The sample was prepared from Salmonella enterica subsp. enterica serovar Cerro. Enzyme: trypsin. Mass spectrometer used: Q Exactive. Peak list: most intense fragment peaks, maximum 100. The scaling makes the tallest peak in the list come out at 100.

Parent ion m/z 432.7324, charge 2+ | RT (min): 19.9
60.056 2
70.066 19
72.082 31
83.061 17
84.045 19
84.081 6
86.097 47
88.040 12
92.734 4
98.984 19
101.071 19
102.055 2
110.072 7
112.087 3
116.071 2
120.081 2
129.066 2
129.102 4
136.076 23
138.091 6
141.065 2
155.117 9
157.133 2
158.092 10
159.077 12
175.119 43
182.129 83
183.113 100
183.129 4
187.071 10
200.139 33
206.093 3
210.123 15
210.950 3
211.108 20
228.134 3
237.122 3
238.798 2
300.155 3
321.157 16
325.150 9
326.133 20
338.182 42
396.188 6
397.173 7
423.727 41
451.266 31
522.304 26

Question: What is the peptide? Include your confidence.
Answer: QVDALYR (prob. 99%)

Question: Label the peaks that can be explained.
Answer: 175.119 is y1, 338.182 is y2, 451.266 is y3, 522.304 is y4, 228.134 is b2, 158.092 is y1-17, 321.157 is y2-17, 210.123 is b2-18, 211.108 is b2-17, 325.150 is b3-18, 326.133 is b3-17, 396.188 is b4-18, 397.173 is b4-17, 101.071 is a1, 200.139 is a2, 423.727 is precursor-18(2+), 159.077 is int DA-28, 187.071 is int DA, 300.155 is int DAL, 72.082 is Imm-V, 84.045 is Imm-Q-17, 86.097 is Imm-L/I, 88.040 is Imm-D, 112.087 is Imm-R-17, 136.076 is Imm-Y

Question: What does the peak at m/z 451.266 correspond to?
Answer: m/z 451.266 represents y3, namely the last 3 residues (LYR), charge 1+.

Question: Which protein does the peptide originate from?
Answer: Alpha-1,4 glucan phosphorylase (malP, A0A2T9Q9U3), residues 754 to 760 (other genes whose proteins hold it: 4).

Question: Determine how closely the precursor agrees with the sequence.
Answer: The mass error is +0.2 ppm, as the calculated m/z is 432.7323.

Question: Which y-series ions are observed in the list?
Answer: y1, y2, y3 and y4.